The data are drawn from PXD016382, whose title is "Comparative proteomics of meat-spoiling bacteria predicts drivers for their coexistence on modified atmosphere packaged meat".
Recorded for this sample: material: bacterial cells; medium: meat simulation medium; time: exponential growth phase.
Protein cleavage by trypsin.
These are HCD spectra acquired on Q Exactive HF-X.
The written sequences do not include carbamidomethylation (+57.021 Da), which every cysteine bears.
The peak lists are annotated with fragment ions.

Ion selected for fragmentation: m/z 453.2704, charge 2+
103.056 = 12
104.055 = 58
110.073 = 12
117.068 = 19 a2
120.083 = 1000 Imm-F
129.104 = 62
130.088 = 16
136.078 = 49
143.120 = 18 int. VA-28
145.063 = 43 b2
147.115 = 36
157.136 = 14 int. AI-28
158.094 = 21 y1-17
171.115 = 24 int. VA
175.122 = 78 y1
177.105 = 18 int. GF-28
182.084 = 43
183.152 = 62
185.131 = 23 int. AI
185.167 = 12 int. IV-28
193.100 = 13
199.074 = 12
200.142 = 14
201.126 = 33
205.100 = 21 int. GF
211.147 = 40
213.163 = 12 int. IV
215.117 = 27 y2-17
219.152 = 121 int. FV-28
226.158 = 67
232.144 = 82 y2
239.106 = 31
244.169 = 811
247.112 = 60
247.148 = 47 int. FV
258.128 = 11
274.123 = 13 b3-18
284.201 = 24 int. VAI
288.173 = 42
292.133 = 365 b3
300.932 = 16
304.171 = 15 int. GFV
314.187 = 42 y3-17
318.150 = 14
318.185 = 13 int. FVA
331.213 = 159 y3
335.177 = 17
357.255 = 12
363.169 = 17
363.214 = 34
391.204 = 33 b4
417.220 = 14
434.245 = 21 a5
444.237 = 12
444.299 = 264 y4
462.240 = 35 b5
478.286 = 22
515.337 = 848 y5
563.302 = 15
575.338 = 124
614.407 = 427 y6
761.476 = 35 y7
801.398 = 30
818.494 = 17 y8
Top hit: SGFVAIVGR - high
Mods: none; Molecular formula: C41H68N12O11; Calculated monoisotopic mass: 904.5131 Da; Precursor error: +14.6 ppm; Share of listed intensity explained: 68%; Bonds covered: 8 of 8; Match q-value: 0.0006; Protein: GTPase Era (era, A0AAW8RC94); Residues: 6-14; Organism: Carnobacterium divergens; Precursor neutral mass: 904.526 Da; Residues the ladder does not order: none